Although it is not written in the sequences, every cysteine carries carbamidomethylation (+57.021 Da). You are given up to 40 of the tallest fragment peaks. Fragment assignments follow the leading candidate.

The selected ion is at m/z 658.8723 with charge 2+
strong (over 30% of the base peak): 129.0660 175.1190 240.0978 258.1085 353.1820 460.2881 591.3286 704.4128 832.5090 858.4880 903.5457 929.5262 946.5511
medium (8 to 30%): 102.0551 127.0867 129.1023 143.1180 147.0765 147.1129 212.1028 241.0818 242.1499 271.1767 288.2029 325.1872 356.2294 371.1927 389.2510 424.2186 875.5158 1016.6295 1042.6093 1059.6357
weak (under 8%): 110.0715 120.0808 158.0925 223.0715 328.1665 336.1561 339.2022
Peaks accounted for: 175.1190 = y1 +R; 288.2029 = y2 +L; 389.2510 = y3 +T; 460.2881 = y4 +A; 591.3286 = y5 +M; 704.4128 = y6 +L; 875.5158 = y7 +K[Carbamyl]; 946.5511 = y8 +A; 1059.6357 = y9 +L; 258.1085 = b2 +EQ; 371.1927 = b3 +L; 158.0925 = y1-NH3; 271.1767 = y2-NH3; 858.4880 = y7-NH3; 929.5262 = y8-NH3; 1042.6093 = y9-NH3; 240.0978 = b2-H2O; 241.0818 = b2-NH3; 353.1820 = b3-H2O; 424.2186 = b4-H2O; 102.0551 = a1; 242.1499 = int QL; 356.2294 = int LAK[Carbamyl]
Hits:
1) EQLAK[Carbamyl]LMATLR, very strong, 99%
PTMs: carbamylation on K5; Chemical formula: C56H101N17O17S; Calculated mass: 1315.7282 Da; Error: +1.4 ppm; Intensity explained: 72%; Cleavages seen: 9 of 10; Protein: Myosin-9 (MYH9, P35579); Order not fixed by the main ion series: E1-Q2

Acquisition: The sample originates from Homo sapiens. Conditions of this sample: clinical group: histologically normal; time: adult; material: platelets; extract: SDS-PAGE gel protein fractionation; method: gel fractionation, LTQ Orbitrap Velos; fraction: 36. Protease used: trypsin. The data were collected using HCD fragmentation.